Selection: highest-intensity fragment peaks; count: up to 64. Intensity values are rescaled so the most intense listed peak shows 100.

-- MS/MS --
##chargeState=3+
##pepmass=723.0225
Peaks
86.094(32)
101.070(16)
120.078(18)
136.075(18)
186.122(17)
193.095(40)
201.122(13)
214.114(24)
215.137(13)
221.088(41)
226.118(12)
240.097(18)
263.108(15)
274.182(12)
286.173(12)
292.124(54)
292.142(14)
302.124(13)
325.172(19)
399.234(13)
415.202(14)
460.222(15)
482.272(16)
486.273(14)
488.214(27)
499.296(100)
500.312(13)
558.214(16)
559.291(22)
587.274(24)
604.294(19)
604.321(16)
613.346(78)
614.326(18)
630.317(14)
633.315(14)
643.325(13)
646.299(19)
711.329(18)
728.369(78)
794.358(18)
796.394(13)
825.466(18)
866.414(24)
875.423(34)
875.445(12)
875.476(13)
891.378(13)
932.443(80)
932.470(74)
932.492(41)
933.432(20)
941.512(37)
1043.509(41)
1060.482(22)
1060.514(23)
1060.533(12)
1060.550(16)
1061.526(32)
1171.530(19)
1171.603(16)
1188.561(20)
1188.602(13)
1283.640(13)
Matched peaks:
y2: 274.182
y4: 499.296
y5: 613.346
y6: 728.369
y7: 875.445
y8: 932.470
y9: 1060.514
y10: 1188.561
b2: 221.088
b3: 292.124
b6: 604.321
b8: 866.414
y4-NH3: 482.272
y6-NH3: 711.329
y9-NH3: 1043.509
y10-NH3: 1171.530
y11-H2O: 1283.640
b5-NH3: 488.214
b6-NH3: 587.274
a2: 193.095
internal-PQ: 226.118
imm L/I: 86.094
imm Q: 101.070
imm F: 120.078
imm Y: 136.075
ID: GYAVNVFDIQQGFDNPQVR (prob. 99%)
Elemental formula: C97H143N27O30
Monoisotopic mass: 2166.0494 Da
Mass error: -1.7 ppm
Share of listed intensity explained: 52%
From protein: Sterol-4-alpha-carboxylate 3-dehydrogenase, decarboxylating (NSDHL, Q15738)
Location: 61-79
Protein's organism: Homo sapiens
Neutral mass: 2166.046 Da
Order taken from the database: G1-Y2, V4-V6, F7-D8, P16-Q17, V18-R19

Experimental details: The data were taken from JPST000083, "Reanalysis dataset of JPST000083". The sample analysed here came from Homo sapiens. Sample conditions: strain: 414C2 induced pluripotent stem cell line; material: cells. The digest was prepared with trypsin. Mass spectrometer used: TripleTOF 5600.